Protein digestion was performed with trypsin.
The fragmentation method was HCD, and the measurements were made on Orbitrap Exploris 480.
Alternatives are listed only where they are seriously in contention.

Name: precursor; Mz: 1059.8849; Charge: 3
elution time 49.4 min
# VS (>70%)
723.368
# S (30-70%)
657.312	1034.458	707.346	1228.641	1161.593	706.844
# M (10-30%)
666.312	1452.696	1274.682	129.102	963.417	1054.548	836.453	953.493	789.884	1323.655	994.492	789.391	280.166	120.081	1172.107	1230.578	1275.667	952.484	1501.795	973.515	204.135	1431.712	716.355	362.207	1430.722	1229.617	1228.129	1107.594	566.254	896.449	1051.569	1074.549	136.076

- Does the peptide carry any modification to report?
  Nope.

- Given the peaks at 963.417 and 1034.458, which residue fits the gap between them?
  It works out to 71.041, which fits alanine (A) (residue mass 71.037).

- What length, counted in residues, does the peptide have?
  The peptide is 29 residues long.

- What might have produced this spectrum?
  {"YGLRNDEDAPVTVFVNLISTHIPYTSAGK": "almost certain"}

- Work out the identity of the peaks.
  120.081 -> imm. F | 129.102 -> y1-H2O | 136.076 -> imm. Y | 204.135 -> y2 | 362.207 -> y4 | 566.254 -> b10²⁺ | 657.312 -> b12-H2O²⁺ | 666.312 -> b12²⁺ | 706.844 -> b13-H2O²⁺ | 707.346 -> b13-NH3²⁺ | 723.368 -> y7 | 789.391 -> b14²⁺ | 836.453 -> y8 | 952.484 -> b17²⁺ | 963.417 -> b8 | 973.515 -> y9 | 1034.458 -> b9 | 1074.549 -> y10 | 1161.593 -> y11 | 1228.129 -> b22²⁺ | 1228.641 -> b22²⁺ isotope | 1230.578 -> b11 | 1274.682 -> y12 | 1501.795 -> y14